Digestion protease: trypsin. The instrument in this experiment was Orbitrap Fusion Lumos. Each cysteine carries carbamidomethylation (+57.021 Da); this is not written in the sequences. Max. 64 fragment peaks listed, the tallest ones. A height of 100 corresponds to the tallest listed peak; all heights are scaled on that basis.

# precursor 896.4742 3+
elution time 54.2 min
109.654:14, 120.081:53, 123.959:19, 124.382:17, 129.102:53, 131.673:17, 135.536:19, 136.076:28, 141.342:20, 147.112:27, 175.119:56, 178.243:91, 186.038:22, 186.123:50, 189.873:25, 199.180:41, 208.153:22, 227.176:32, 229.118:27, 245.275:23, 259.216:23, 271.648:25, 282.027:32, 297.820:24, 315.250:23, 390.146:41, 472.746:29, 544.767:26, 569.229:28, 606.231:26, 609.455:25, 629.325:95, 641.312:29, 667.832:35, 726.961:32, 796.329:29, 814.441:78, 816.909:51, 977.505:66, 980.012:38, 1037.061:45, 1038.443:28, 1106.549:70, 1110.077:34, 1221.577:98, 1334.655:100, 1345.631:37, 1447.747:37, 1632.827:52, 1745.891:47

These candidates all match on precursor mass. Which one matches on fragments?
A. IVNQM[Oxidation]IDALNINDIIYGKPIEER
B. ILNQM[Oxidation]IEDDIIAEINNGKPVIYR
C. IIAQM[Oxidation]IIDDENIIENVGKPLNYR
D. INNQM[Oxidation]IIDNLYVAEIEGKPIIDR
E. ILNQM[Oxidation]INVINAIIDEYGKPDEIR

E, peptide ILNQM[Oxidation]INVINAIIDEYGKPDEIR.

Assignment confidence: near certain, 99%
Labelled peaks:
y11+: 1334.655
y10+: 1221.577
y5+: 629.325
y7+: 814.441
y9+: 1106.549
y8+: 977.505
y1+: 175.119
y14+: 1632.827
y14++: 816.909
internal GK: 186.123
y15+: 1745.891
internal NQM[Oxidation]: 390.146
a2+: 199.180
y17++: 980.012
y12+: 1447.747
y11++: 667.832
y19++: 1110.077
b2+: 227.176
immonium Y: 136.076
internal ID: 229.118
y9-H2O++: 544.767